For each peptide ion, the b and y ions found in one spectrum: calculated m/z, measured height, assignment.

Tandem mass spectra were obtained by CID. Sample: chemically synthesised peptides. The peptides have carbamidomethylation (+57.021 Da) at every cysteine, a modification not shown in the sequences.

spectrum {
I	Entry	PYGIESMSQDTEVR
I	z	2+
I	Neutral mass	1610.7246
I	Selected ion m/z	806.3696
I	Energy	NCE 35
m/z|RA|annotation
261.123|9|b2
274.187|12|y2
318.145|20|b3
403.230|33|y3
431.229|16|b4
483.221|1|y8++
504.278|29|y4
560.271|27|b5
591.259|1|y10++
619.305|20|y5
647.304|11|b6
647.801|3|y11++
676.312|3|y12++
747.363|21|y6
757.843|13|y13++
778.344|12|b7
834.395|74|y7
865.376|4|b8
965.436|40|y8
993.435|6|b9
1052.468|100|y9
1108.462|23|b10
1181.510|93|y10
1209.509|3|b11
1294.594|11|y11
1338.552|9|b12
1351.616|50|y12
1437.620|7|b13
1514.679|3|y13
}

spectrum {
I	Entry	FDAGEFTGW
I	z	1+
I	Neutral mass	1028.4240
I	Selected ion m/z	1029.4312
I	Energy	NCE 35
m/z|RA|annotation
334.140|7|b3
363.166|1|y3
510.235|18|y4
520.204|16|b5
639.277|19|y5
667.272|46|b6
696.299|15|y6
767.336|29|y7
768.320|46|b7
825.341|100|b8
882.363|3|y8
}

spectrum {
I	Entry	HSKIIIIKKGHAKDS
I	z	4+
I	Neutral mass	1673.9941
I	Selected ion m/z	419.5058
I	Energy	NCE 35
m/z|RA|annotation
210.608|3|y4++
221.077|2|y2
225.098|21|b2
233.642|4|b4++
279.138|5|y5++
290.184|18|b5++
307.648|6|y6++
328.526|4|y9+++
346.726|11|b6++
349.172|4|y3
353.193|7|b3
354.578|9|b9+++
366.221|24|y10+++
371.696|7|y7++
373.585|4|b10+++
403.268|3|b7++
403.915|28|y11+++
435.743|23|y8++
441.610|13|y12+++
442.950|4|b12+++
466.277|6|b4
467.316|4|b8++
484.308|9|y13+++
485.649|22|b13+++
492.285|97|y9++
513.319|27|y14+++
523.991|40|b14+++
531.363|5|b9++
548.827|100|y10++
557.268|2|y5
559.874|4|b10++
579.361|10|b5
605.369|25|y11++
614.289|6|y6
661.911|10|y12++
663.922|3|b12++
692.445|3|b6
725.959|1|y13++
742.384|7|y7
805.529|2|b7
870.479|3|y8
}

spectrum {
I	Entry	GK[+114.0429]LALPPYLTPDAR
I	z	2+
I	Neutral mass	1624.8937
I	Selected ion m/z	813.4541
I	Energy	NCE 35
m/z|RA|annotation
246.156|3|y2
300.167|2|b2
396.242|1|b7++
413.251|8|b3
458.236|4|y4
466.745|2|y8++
484.288|7|b4
515.272|2|y9++
559.283|4|y5
597.372|51|b5
672.367|2|y6
694.425|2|b6
784.943|2|y13++
932.484|3|y8
954.541|2|b8
1029.536|100|y9
1067.625|3|b9
1142.620|8|y10
1168.672|5|b10
1213.658|10|y11
1326.742|5|y12
1380.752|3|b12
}

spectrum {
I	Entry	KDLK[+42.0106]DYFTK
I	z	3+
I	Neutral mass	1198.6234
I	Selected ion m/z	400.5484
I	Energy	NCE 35
m/z|RA|annotation
147.113|16|y1
198.118|6|y3++
244.129|6|b2
248.160|29|y2
264.163|81|b4++
279.650|28|y4++
321.676|76|b5++
337.163|16|y5++
357.213|21|b3
395.229|100|y3
422.216|10|y6++
476.742|12|b7++
478.758|18|y7++
527.319|31|b4
536.271|5|y8++
558.292|48|y4
642.346|52|b5
673.319|89|y5
805.409|8|b6
}